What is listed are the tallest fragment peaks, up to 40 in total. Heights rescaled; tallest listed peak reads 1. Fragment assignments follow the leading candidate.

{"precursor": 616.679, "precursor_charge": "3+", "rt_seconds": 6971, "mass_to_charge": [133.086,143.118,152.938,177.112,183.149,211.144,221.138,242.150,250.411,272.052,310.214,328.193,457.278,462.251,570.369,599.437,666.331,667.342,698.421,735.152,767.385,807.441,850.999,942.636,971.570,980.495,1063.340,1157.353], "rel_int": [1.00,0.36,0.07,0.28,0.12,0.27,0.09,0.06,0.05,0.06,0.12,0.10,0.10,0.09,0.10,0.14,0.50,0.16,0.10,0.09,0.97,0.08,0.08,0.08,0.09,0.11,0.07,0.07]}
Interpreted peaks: {"y4": 462.25, "y6": 666.33, "y7": 767.39, "y9": 980.50, "a2": 143.12, "internal PLV": 310.21, "internal PLVF": 457.28, "internal PLVFL": 570.37, "internal PLVFLQ": 698.42}
Ranked matches:
  GIPLVFLQNVTGFMVGR, 0.90
Cleavages seen: 4 of 16; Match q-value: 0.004; Taxon: Paracoccus denitrificans; Measured neutral mass: 1847.015 Da; Stretches of unproven order: G1-Q8, N9-V10, G12-F13, M14-R17

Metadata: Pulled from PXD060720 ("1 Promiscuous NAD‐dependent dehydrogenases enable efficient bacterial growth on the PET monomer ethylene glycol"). Taxon: Paracoccus denitrificans SD1. Digestion protease: trypsin. Acquisition details: instrument Orbitrap Exploris 480, fragmentation HCD.